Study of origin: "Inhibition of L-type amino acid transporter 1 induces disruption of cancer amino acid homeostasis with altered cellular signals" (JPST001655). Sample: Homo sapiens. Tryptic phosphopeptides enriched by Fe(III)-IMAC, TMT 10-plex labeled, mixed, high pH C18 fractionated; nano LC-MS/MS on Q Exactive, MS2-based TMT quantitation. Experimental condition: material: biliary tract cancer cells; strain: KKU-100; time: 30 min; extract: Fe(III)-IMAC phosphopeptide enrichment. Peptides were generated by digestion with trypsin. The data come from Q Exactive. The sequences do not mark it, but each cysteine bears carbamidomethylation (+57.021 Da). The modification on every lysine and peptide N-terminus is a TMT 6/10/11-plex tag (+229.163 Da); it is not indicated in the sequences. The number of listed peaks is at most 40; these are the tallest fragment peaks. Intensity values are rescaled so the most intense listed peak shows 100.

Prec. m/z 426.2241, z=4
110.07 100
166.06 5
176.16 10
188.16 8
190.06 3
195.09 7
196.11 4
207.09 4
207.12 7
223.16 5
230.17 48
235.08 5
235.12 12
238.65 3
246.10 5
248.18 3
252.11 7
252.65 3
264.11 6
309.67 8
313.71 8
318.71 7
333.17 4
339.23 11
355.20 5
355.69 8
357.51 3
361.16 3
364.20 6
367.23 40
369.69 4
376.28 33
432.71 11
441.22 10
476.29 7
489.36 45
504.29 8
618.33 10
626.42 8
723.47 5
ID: HHNHGS[Phospho]PHLK [almost certain]
Molecular formula: C66[13C]8H115N22[15N]2O20P
Calculated monoisotopic mass: 1700.8666 Da
Mass error: +0.4 ppm
Explained intensity: 78%
Backbone bonds with an ion: 7 of 9
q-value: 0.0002
Organism: Homo sapiens
Observed mass: 1700.867 Da
Residues the ladder does not order: H4-S6
What each peak is: immonium H at 110.07; internal-HG at 195.09; internal-PH-CO at 207.12; whole tag at 230.17; internal-PH at 235.12; internal-HN at 252.11; b2++ at 252.65; b3++ at 309.67; y3++ at 313.71; a1 at 339.23; b1 at 367.23; b4-NH3++ at 369.69; y1 at 376.28; b6-H3PO4++ at 441.22; a2 at 476.29; y2 at 489.36; b2 at 504.29; b3 at 618.33; y3 at 626.42; y4 at 723.47